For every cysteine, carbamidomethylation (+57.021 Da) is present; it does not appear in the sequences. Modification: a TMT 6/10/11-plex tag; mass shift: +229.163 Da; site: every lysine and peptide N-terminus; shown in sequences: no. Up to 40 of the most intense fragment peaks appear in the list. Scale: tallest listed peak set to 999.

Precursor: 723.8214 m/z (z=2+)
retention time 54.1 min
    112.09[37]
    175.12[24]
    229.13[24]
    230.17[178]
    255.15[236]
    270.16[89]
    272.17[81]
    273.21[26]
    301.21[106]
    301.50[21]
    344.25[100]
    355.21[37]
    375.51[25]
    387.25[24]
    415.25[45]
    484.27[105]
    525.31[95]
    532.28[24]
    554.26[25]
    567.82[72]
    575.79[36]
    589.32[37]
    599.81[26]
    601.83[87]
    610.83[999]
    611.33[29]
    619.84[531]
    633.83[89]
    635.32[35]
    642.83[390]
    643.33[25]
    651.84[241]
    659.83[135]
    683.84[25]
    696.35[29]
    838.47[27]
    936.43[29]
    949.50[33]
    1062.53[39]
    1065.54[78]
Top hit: ANS[Phospho]M[Oxidation]EGLM[Oxidation]PR 99%
Modifications: phosphorylation on S3, oxidation on M4 and oxidation on M8
Molecular formula: C52[13C]4H97N15[15N]O22PS2
Precursor error: +2.5 ppm
Backbone bonds with an ion: 5 of 9
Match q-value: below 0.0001
Observed mass: 1445.628 Da
Residues whose order the peaks leave open: S3-E5, G6-M8
Fragment annotation: 175.12 [y1] | 272.17 [y2] | 589.32 [y5] | 301.21 [b1] | 415.25 [b2] | 255.15 [y2-NH3] | 355.21 [y3-CH4SO] | 525.31 [y5-CH4SO] | 484.27 [b3-H3PO4] | 273.21 [a1] | 387.25 [a2] | 554.26 [a3] | 112.09 [Imm-R-NH3] | 230.17 [tag ion]

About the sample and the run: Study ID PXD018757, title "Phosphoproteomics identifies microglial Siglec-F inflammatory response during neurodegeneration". Taxon: Mus musculus. Sample conditions: method: TMT labelled, phosphopeptide enrichment, LC-MS/MS. The proteins had been digested by trypsin. Dissociation method: HCD.